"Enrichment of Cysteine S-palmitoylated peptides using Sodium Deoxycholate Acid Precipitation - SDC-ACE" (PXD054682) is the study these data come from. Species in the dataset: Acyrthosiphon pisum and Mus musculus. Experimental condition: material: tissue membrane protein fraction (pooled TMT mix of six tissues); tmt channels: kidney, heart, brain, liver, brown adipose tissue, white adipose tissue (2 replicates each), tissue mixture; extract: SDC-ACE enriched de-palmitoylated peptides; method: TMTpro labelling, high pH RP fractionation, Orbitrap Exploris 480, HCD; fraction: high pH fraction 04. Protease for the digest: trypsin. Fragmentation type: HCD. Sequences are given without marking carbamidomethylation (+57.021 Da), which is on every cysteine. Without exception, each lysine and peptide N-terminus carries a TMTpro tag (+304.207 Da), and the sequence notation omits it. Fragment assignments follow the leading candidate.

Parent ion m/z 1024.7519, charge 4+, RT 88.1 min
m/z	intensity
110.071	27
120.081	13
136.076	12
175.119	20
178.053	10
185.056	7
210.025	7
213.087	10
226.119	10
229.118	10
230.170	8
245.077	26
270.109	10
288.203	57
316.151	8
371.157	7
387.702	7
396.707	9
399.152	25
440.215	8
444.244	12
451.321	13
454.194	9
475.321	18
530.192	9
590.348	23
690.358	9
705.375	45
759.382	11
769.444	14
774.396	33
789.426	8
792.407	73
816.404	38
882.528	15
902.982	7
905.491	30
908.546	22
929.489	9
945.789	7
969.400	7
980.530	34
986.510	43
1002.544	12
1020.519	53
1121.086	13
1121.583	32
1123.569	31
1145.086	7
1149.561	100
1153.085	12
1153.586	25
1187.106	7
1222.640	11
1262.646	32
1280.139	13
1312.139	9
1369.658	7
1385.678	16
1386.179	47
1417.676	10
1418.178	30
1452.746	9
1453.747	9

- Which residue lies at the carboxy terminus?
  R = arginine.

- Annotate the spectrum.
  m/z 175.119: y1 +R
m/z 288.203: y2 +L
m/z 759.382: y6
m/z 816.404: y7 +G
m/z 929.489: y8 +I
m/z 986.510: y9 +G
m/z 1123.569: y10 +H
m/z 1222.640: y11 +V
m/z 1153.085: y20^2
m/z 1417.676: y25^2
m/z 475.321: b2 +GI
m/z 590.348: b3 +D
m/z 705.375: b4 +D
m/z 792.407: b5 +S
m/z 905.491: b6 +L
m/z 1020.519: b7 +D
m/z 1149.561: b8 +E
m/z 1262.646: b9 +I
m/z 1452.746: y13-CH4SO
m/z 1121.086: y20-CH4SO^2
m/z 1385.678: y25-CH4SO^2
m/z 774.396: b5-H2O
m/z 213.087: PD internal
m/z 226.119: PQ internal
m/z 229.118: ID internal
m/z 245.077: DE internal
m/z 270.109: PDG internal
m/z 316.151: DSL internal
m/z 399.152: PDGE internal
m/z 440.215: PQVD internal
m/z 530.192: PDGEM internal
m/z 690.358: PQVDHL internal
m/z 110.071: H immonium
m/z 120.081: F immonium
m/z 1121.583: y20-CH4SO^2 M+1
m/z 1153.586: y20^2 M+1
m/z 1386.179: y25-CH4SO^2 M+1
m/z 1418.178: y25^2 M+1
m/z 1453.747: y13-CH4SO M+1

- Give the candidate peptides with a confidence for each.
  #1 GIDDSLDEIPDGEMPQVDHLVFM[+15.9949]VHGIGPVCDLR: fairly high
#2 GIDDSLDEIPDGEM[+15.9949]PQVDHLVFMVHGIGPVCDLR: very low

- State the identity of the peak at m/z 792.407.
  Identity of m/z 792.407: b5 - the first 5 residues (GIDDS), charge 1+.